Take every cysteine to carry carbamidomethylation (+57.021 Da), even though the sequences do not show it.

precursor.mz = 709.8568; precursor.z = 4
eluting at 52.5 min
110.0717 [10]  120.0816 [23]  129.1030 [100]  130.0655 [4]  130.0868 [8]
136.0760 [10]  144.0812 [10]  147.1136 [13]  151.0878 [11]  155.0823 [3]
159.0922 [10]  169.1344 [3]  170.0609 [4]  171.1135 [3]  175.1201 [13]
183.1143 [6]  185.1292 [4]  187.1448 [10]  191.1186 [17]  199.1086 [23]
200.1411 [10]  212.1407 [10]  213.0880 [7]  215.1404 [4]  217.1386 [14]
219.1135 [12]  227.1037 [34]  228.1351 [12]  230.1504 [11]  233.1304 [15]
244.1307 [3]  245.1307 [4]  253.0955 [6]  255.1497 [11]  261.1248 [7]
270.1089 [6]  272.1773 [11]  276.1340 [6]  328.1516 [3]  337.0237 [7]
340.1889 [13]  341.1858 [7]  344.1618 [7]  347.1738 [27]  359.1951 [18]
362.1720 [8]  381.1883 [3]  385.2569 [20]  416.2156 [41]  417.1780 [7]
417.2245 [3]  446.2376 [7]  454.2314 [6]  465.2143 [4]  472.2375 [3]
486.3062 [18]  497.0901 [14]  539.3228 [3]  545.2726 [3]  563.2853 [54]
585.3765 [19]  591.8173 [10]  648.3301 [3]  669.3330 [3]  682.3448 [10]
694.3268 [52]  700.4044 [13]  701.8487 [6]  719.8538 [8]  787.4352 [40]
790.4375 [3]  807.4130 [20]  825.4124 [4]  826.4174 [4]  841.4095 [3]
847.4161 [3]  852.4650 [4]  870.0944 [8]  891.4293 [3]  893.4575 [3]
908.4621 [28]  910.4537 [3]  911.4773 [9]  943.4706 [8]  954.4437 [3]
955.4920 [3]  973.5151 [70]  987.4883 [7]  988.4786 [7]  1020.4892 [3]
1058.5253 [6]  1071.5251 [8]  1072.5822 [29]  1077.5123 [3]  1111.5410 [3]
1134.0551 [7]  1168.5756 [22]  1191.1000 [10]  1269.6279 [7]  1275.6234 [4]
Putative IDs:
1) KTPELNLDQFHDKTPYTIMFGPDK isolated at M+1: 90%
Modifications: none
Elemental formula: C129H195N31O39S
Precursor neutral mass: 2835.398 Da (M+1 peak)
Order not shown by the fragments: K1-T2, P3-L5, N6-L7, D8-F10, H11-D12, P22-D23
Peak identities:
147.1136 y1
359.1951 y3
416.2156 y4
563.2853 y5
694.3268 y6
807.4130 y7
908.4621 y8
1071.5251 y9
1168.5756 y10
1269.6279 y11
825.4124 y14(2+)
1020.4892 y17(2+)
1134.0551 y19(2+)
230.1504 b2
719.8538 b12(2+)
826.4174 b21(3+)
129.1030 y1-H2O
130.0868 y1-NH3
244.1307 y2-H2O
341.1858 y3-H2O
545.2726 y5-H2O
891.4293 y8-NH3
212.1407 b2-H2O
955.4920 b16-H2O(2+)
270.1089 int. GPD
328.1516 int. TPE
340.1889 int. PEL
344.1618 int. TPY-H2O
362.1720 int. TPY
381.1883 int. HDK
417.1780 int. FGPD
454.2314 int. PELN
682.3448 int. PELNLD
110.0717 immonium H
120.0816 immonium F
136.0760 immonium Y

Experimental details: Sampled organism(s): Homo sapiens. The experiment used HCD for fragmentation.